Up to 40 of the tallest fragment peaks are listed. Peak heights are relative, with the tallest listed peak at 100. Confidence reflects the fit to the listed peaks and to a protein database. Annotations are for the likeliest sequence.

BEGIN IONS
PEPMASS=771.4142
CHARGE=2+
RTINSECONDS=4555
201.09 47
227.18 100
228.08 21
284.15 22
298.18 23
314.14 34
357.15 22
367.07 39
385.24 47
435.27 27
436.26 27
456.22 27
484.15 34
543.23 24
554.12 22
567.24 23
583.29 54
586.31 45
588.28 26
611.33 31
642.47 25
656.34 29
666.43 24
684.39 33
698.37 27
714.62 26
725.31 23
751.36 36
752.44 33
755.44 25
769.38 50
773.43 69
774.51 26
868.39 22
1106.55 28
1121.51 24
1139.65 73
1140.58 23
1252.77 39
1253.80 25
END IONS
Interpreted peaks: 773.43 y8 | 227.18 b2 +LL | 298.18 b3 +A | 385.24 b4 +S | 769.38 b7 +PWT | 1139.65 b11 | 1252.77 b12 +L | 755.44 y8-H2O | 751.36 b7-H2O | 1121.51 b11-H2O | 774.51 y8 iso1 | 1140.58 b11 iso1 | 1253.80 b12 iso1
Putative peptide: LLASPWTPESGLVTA 0.90
PTMs: none | Molecular formula: C71H112N16O22 | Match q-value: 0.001 | Neutral mass: 1540.814 Da

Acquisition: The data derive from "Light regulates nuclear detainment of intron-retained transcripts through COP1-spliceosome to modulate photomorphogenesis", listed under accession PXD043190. Sample source (organism): Arabidopsis thaliana. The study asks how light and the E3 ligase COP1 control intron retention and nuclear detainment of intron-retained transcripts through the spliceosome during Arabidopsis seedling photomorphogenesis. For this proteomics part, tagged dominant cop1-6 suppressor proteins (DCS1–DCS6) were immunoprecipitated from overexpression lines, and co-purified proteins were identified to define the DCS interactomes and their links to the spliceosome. Immunoprecipitation of tagged DCS proteins, on-bead Lys-C/trypsin digestion, StageTip cleanup; Easy-nLC 1200 with a 35 cm C18 column, 75 min gradient; Orbitrap Eclipse DDA with HCD fragmentation and ion-trap MS2. Recorded for this sample: genotype: DCS5 overexpression (YFP tag); treatment: immunoprecipitation bait DCS5 (YFP tag). Peptides were generated by digestion with trypsin. Which fragmentation method? HCD. The fragment scans are low resolution (about ±0.5 m/z).